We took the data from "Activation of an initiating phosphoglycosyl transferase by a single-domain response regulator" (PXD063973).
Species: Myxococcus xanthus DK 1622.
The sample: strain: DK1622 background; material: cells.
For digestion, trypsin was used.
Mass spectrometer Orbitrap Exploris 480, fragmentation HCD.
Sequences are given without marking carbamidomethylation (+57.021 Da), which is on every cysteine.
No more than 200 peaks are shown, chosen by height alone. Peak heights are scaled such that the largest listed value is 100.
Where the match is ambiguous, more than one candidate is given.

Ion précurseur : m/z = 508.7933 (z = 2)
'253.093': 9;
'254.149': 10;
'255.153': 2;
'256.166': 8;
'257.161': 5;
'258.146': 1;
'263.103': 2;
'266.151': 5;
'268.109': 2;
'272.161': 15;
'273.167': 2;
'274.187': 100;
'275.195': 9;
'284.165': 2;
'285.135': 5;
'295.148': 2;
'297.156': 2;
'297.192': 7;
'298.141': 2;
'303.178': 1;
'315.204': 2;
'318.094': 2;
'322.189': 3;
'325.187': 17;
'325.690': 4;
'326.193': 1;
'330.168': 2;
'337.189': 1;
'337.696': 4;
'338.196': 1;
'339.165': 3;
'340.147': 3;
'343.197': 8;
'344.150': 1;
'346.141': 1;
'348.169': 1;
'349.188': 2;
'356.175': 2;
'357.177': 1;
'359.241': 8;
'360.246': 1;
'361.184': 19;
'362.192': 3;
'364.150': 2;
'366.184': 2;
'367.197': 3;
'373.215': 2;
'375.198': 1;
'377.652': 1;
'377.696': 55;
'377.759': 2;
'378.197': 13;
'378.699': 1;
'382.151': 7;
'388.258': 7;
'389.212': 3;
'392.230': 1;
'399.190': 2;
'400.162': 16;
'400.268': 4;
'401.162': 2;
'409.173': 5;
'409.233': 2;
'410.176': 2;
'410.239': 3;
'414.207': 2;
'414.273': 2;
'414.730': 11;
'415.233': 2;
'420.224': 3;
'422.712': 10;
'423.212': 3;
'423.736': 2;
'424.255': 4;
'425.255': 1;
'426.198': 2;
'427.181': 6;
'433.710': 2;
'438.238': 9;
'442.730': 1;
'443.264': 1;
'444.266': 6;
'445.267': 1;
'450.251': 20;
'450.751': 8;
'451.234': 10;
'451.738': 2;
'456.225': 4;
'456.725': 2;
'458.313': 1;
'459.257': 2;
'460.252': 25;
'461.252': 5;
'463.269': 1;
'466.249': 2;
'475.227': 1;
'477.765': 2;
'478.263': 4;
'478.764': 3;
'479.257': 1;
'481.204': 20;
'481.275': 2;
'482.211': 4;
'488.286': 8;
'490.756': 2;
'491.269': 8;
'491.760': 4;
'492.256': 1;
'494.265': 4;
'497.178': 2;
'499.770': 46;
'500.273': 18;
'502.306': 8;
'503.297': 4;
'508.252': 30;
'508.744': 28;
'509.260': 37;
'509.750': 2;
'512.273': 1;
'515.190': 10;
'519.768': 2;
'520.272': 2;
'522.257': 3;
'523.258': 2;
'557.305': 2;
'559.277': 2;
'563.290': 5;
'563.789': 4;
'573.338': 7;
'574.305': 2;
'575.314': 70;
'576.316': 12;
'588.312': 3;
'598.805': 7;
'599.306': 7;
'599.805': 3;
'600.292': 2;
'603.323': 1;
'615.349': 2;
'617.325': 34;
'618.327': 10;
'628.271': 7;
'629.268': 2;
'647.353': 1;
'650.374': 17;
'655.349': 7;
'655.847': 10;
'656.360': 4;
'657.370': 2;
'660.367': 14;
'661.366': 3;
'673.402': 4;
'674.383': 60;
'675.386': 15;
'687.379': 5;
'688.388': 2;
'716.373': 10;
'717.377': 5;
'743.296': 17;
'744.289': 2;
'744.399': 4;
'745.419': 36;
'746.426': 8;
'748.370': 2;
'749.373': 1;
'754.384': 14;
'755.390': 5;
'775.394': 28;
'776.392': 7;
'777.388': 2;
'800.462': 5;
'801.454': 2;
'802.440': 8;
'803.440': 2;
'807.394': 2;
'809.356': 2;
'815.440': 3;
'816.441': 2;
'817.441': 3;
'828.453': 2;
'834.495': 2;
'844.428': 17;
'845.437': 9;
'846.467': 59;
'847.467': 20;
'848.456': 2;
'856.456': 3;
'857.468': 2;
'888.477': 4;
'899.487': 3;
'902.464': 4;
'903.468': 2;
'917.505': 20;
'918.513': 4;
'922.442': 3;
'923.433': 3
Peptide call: VATAVSELAR (good, 90%)
Elemental formula: C43H77N13O15
Calculated mass: 1015.5662 Da
Share of listed intensity explained: 30%
Bonds covered: 7 of 9
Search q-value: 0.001
Protein match: Serine/threonine protein kinase (MXAN_2750, Q1D8Q6)
Residues: 63-72
Peak labels:
254.149,b3-H2O+
255.153,b3-H2O+ iso1
258.146,int. AVS
272.161,b3+
273.167,b3+ iso1
315.204,a4+
325.187,b4-H2O+
326.193,b4-H2O+ iso1
330.168,int. SEL
337.696,y6++
338.196,y6++ iso1
343.197,b4+
359.241,y3+
360.246,y3+ iso1
373.215,y7++
414.730,y8-H2O++
415.233,y8-H2O++ iso1
423.736,y8++
424.255,b5-H2O+
425.255,b5-H2O+ iso1
450.251,y9-H2O++
450.751,y9-H2O++ iso1
459.257,y9++
488.286,y4+
557.305,y5-H2O+
575.314,y5+
576.316,y5+ iso1
674.383,y6+
675.386,y6+ iso1
745.419,y7+
746.426,y7+ iso1
828.453,y8-H2O+
846.467,y8+
847.467,y8+ iso1
899.487,y9-H2O+
917.505,y9+
918.513,y9+ iso1
Likely co-fragmented peptide: QLDSIVGER/2 at m/z 508.77, with b3+ 357.177, y3+ 361.184, y4+ 460.252, y5+ 573.338, b6+ 656.360, y6+ 660.367, y7+ 775.394, y8+ 888.477